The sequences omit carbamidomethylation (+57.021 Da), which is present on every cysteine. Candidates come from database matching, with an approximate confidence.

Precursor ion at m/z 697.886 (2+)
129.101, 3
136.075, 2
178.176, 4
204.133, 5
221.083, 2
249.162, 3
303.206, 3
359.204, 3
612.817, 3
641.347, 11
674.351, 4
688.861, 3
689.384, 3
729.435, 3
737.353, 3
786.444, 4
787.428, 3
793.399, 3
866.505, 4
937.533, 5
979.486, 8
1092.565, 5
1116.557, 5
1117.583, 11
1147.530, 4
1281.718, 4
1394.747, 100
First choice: IGSAEAHAIELVGK [firm, 99%]
Explained intensity: 24%
Species: Drosophila melanogaster
Assignments: 129.101 [y1-H2O], 204.133 [y2], 303.206 [y3], 641.347 [y13++], 689.384 [parent-NH3++], 737.353 [b8], 866.505 [y8], 937.533 [y9], 979.486 [b10], 1092.565 [b11]

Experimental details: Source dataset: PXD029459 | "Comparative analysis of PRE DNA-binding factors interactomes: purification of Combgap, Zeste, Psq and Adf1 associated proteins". Species: Drosophila melanogaster. Sample conditions: strain: S2 cells; material: nuclear extract; extract: immunoprecipitation eluate. Proteins were proteolysed with trypsin. Analysis was carried out on Orbitrap Fusion Lumos.